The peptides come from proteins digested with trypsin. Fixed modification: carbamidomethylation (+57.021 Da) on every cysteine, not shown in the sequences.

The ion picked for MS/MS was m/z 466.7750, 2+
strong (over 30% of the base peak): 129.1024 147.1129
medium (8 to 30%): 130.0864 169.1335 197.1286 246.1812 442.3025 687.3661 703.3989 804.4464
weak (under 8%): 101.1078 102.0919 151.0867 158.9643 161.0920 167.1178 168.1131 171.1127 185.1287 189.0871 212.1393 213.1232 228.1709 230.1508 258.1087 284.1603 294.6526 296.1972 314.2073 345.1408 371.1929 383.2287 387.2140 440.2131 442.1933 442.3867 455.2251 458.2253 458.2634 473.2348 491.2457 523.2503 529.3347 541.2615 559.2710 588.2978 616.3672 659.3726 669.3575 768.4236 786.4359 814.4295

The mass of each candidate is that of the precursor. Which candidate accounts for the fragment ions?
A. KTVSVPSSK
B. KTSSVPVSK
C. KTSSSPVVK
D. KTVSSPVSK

The answer is KTSSSPVVK, option C.

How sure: very strong
Fragment annotation: 147.1129 = y1, 246.1812 = y2, 442.3025 = y4, 529.3347 = y5, 616.3672 = y6, 703.3989 = y7, 804.4464 = y8, 230.1508 = b2, 491.2457 = b5, 588.2978 = b6, 294.6526 = b6(2+), 687.3661 = b7, 786.4359 = b8, 129.1024 = y1-18, 130.0864 = y1-17, 228.1709 = y2-18, 212.1393 = b2-18, 213.1232 = b2-17, 473.2348 = b5-18, 669.3575 = b7-18, 768.4236 = b8-18, 101.1078 = a1, 659.3726 = a7, 458.2634 = parent-17(2+), 161.0920 = int. TS-28, 169.1335 = int. PV-28, 189.0871 = int. TS, 197.1286 = int. PV, 284.1603 = int. SPV, 296.1972 = int. PVV, 371.1929 = int. SSPV, 383.2287 = int. SPVV